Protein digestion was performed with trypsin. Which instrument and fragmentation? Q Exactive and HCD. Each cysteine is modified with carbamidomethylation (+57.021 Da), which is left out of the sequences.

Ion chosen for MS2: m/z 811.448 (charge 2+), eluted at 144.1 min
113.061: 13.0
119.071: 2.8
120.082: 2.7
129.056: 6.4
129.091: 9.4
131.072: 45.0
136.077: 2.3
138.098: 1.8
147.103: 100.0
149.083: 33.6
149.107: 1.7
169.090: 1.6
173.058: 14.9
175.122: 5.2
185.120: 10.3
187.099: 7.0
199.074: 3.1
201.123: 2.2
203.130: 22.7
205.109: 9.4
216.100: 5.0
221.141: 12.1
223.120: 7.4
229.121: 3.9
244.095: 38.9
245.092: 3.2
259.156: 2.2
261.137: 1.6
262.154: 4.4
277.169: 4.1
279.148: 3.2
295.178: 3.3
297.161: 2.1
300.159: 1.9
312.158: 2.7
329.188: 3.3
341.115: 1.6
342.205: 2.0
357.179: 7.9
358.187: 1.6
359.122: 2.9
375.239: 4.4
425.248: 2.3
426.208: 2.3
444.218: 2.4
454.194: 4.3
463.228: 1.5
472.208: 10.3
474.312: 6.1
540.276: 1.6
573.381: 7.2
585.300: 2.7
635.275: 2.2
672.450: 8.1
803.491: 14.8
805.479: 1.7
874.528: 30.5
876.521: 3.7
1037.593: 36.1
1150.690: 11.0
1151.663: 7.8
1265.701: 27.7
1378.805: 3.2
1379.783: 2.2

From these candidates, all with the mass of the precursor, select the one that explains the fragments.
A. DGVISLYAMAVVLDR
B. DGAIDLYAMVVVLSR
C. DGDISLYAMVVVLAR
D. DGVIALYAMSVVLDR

Select B (DGAIDLYAMVVVLSR). Matches among the b and y ions: 2 for A, 15 for B, 2 for C and 2 for D.

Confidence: 99%
Explained peaks: Imm-Y = 136.077 | b2 = 173.058 | y1 = 175.122 | a3 = 216.100 | b3 = 244.095 | y2 = 262.154 | internal AID = 300.159 | a4 = 329.188 | internal IDL = 342.205 | b4 = 357.179 | y3 = 375.239 | a5 = 444.218 | b5-H2O = 454.194 | b5 = 472.208 | y4 = 474.312 | y5 = 573.381 | b6 = 585.300 | y6 = 672.450 | y7 = 803.491 | y8 = 874.528 | y9 = 1037.593 | y10 = 1150.690 | y11 = 1265.701 | y12 = 1378.805